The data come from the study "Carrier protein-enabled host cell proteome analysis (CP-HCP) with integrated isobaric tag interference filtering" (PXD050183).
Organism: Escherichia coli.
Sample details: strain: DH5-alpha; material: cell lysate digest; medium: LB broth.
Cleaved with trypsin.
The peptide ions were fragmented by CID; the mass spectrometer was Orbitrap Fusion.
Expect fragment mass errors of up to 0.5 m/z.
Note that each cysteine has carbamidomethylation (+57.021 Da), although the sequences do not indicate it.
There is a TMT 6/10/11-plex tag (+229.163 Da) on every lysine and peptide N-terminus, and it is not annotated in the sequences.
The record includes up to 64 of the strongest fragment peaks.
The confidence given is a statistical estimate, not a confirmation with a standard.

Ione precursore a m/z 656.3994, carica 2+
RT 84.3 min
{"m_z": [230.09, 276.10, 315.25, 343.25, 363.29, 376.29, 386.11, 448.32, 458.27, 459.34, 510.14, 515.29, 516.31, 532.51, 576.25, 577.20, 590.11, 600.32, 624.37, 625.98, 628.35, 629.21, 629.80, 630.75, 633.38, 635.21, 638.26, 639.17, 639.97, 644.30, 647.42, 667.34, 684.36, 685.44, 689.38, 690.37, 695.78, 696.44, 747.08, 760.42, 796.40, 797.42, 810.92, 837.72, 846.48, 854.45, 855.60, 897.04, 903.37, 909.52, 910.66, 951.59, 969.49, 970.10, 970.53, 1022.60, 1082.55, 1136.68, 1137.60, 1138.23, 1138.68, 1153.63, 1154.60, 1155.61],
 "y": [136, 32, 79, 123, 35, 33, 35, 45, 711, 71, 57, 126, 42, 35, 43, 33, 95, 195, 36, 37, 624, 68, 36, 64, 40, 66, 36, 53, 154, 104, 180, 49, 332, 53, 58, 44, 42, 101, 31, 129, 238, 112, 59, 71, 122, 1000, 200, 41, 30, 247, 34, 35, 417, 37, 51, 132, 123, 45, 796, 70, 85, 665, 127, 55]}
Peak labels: y4 (516.31); y6 (684.36); y7 (797.42); y8 (854.45); y9 (969.49); b1 (343.25); b2 (458.27); b3 (515.29); b4 (628.35); b6 (796.40); b7 (909.52); b8 (1022.60); b9 (1137.60); y3-NH3 (386.11); y6-NH3 (667.34); a1 (315.25); a4 (600.32); precursor-H2O++ (647.42); b2 M+1 (459.34); b4 M+1 (629.21); y6 M+1 (685.44); y8 M+1 (855.60); b7 M+1 (910.66)
First choice: IDGIPALLDR [confident]
Mods: only the fixed ones
Elemental formula: C56[13C]4H103N14[15N]O17
Calculated mass: 1310.7761 Da
Precursor mass error: +6.2 ppm
Share of listed intensity explained: 65%
Backbone bonds with an ion: 8 of 9
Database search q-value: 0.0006
Protein: 2-dehydro-3-deoxy-D-gluconate 5-dehydrogenase (kduD, P37769)
Taxon: Escherichia coli
Measured neutral mass: 1310.784 Da